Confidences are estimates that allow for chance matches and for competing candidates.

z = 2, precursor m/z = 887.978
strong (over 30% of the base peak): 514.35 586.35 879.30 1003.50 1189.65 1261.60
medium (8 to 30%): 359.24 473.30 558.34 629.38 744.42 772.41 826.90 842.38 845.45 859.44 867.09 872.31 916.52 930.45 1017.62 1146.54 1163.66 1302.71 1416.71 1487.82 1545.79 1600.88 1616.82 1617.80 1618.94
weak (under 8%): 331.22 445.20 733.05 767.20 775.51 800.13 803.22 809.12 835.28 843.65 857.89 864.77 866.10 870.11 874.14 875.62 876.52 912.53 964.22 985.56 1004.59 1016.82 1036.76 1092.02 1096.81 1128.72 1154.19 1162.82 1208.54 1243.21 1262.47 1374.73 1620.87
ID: [+229.1629]-ENLWSASEDLLLR, confident
Modified residues: a TMT 6/10/11-plex tag on the N-terminus | Intensity explained: 74% | Cleavages seen: 12 of 12 | From protein: IQ motif containing GTPase activating protein 2 (Iqgap2, A0A8I6AM38) | Position in protein: 654-666 | Organism: Rattus norvegicus | Order not fixed by the main ion series: none
Fragment ions: 1261.60: b9, 514.35: y4, 1189.65: y10, 879.30: precursor-H2O^2+, 1003.50: y9, 586.35: b3, 772.41: b4, 1416.71: y12, 629.38: y5, 473.30: b2, 1487.82: b11, 558.34: a3, 859.44: b5, 744.42: a4, 916.52: y8, 930.45: b6, 1302.71: y11, 1146.54: b8, 1600.88: b12, 845.45: y7, 359.24: b1, 842.38: b5-NH3, 1017.62: b7, 1374.73: b10, 912.53: b6-H2O, 985.56: y9-H2O, 1262.47: b9 13C, 1004.59: y9 13C, 331.22: a1, 445.20: a2

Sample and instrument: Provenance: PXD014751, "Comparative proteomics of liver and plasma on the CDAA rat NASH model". This sample is of Rattus norvegicus origin. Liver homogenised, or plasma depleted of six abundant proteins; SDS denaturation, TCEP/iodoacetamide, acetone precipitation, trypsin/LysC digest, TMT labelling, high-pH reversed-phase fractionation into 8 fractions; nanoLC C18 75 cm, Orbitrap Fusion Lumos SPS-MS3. Protease used: trypsin. Instrument: Orbitrap Fusion Lumos (fragmentation by CID). The fragment scans are low resolution (about ±0.5 m/z).